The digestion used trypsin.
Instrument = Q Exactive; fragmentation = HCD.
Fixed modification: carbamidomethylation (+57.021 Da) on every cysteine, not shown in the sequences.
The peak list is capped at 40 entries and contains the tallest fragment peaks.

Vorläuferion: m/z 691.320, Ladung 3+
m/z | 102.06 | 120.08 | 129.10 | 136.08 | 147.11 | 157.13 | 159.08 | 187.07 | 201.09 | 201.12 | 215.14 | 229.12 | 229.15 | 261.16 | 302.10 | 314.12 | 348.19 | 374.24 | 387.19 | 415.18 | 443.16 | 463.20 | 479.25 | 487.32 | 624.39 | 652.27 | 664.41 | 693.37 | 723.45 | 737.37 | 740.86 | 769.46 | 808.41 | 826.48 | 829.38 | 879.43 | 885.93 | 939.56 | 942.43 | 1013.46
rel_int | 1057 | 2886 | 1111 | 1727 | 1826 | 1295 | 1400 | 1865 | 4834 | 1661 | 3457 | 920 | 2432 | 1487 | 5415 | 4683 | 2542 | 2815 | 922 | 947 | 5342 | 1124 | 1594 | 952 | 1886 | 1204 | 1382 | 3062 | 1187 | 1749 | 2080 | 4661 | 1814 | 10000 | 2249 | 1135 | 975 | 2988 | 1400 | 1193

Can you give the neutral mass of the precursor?
2070.938 Da, calculated as (m/z − 1.00728) × 3.

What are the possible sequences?
ADDLCQECEDIVHILNK
Confidence: confident, 99%

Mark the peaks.
102.06: Imm-E
129.10: y1-H2O
147.11: y1
159.08: a2
187.07: b2
261.16: y2
302.10: b3
374.24: y3
487.32: y4
624.39: y5
723.45: y6
740.86: y12-NH3++
829.38: y13++
885.93: y14++

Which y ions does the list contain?
y1, y2, y3, y4, y5, y6, y13 and y14.

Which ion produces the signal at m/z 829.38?
That peak, m/z 829.38, is y13++: the last 13 residues (CQECEDIVHILNK), charge 2+.

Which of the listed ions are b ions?
b2 and b3.

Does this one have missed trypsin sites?
Zero.